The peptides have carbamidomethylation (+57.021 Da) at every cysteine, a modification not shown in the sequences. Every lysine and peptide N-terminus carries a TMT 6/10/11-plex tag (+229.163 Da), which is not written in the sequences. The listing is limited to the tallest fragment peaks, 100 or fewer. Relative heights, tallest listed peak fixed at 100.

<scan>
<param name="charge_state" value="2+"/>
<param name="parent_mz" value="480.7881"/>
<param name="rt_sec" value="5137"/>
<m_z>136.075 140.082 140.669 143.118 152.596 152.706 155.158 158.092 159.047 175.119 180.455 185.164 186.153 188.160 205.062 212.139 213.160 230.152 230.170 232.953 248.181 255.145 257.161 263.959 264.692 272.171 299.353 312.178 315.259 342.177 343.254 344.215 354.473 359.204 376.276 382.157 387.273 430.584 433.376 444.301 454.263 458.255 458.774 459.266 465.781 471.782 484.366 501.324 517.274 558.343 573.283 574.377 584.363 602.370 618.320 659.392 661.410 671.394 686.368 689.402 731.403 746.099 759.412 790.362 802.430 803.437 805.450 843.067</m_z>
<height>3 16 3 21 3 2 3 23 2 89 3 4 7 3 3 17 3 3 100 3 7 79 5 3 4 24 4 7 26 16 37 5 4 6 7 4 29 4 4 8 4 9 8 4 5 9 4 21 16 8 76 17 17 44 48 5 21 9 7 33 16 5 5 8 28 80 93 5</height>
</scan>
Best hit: ITGTSPR
ID confidence: 0.99
Modified residues: only the fixed ones | Formula: C38[13C]4H74N11[15N]O13 | Calculated mass: 959.5603 Da | Precursor mass error: +1.4 ppm | Explained intensity: 54% | Bonds covered: 6 of 6 | Protein match: Matrix-remodeling-associated protein 5 (MXRA5, Q9NR99) | Residues: 2148-2154
Matched peaks: 230.17 = intact tag | 175.12 = y1 | 255.15 = y2-NH3 | 618.32 = y6 | 602.37 = b4 | 343.25 = b1 | 689.40 = b5 | 315.26 = a1 | 272.17 = y2 | 158.09 = y1-NH3 | 661.41 = a5 | 501.32 = b3 | 584.36 = b4-H2O | 574.38 = a4 | 342.18 = y3-NH3 | 517.27 = y5 | 671.39 = b5-H2O | 471.78 = prec-H2O++ | 444.30 = b2 | 359.20 = y3

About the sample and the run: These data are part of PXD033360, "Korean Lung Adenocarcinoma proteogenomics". Origin (species): Homo sapiens. Sample conditions: material: lung tissue; clinical group: never-smoker lung adenocarcinoma without EGFR or ALK alteration; extract: tryptic peptides, high-pH reversed-phase fraction, global proteome; fraction: 22. Protease for the digest: trypsin. MS/MS on Q Exactive, fragmentation by HCD.